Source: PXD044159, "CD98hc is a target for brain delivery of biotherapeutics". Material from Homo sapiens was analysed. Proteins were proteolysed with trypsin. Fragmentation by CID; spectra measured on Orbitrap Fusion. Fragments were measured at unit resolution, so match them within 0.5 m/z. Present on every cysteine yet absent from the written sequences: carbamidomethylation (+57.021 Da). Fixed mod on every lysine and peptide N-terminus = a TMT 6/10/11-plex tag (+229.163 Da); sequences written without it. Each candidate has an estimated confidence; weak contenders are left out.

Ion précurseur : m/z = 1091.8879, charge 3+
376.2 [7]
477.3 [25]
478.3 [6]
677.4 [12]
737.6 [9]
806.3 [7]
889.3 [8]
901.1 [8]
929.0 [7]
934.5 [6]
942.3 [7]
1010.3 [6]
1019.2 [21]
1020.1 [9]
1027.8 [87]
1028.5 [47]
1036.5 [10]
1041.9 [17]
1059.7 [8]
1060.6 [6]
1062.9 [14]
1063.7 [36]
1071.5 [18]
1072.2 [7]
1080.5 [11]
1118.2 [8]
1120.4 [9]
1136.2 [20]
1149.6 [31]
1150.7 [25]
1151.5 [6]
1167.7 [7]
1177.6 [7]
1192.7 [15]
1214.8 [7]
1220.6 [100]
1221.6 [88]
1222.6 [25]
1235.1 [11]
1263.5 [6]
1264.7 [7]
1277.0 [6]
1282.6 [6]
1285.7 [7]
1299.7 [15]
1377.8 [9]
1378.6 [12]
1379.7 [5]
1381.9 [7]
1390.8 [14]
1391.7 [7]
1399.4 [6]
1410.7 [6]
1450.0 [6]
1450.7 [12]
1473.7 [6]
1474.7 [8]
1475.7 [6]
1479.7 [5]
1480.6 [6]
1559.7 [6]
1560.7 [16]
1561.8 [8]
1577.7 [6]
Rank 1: LSENTDFLAPGVSSFTDSNQQESITK
Conf.: high, 99%
Competing matches: none in contention
Mods: only the fixed ones
Molecular formula: C136[13C]8H227N33[15N]2O51
Calculated mass: 3272.6454 Da
Explained intensity: 52%
Organism: Homo sapiens
Measured neutral mass: 3272.642 Da
Ions assigned: 376.2 (y_1), 477.3 (y_2), 677.4 (y_4), 806.3 (y_5), 934.5 (y_6), 1378.6 (y_10), 1479.7 (y_11), 901.1 (y_14²⁺), 1027.8 (y_17²⁺), 1062.9 (y_18²⁺), 1036.5 (b_7), 1149.6 (b_8), 1220.6 (b_9), 1473.7 (b_12), 737.6 (b_12²⁺), 1560.7 (b_13), 478.3 (y_2 iso1), 1150.7 (b_8 iso1), 1221.6 (b_9 iso1), 1379.7 (y_10 iso1), 1480.6 (y_11 iso1), 1561.8 (b_13 iso1)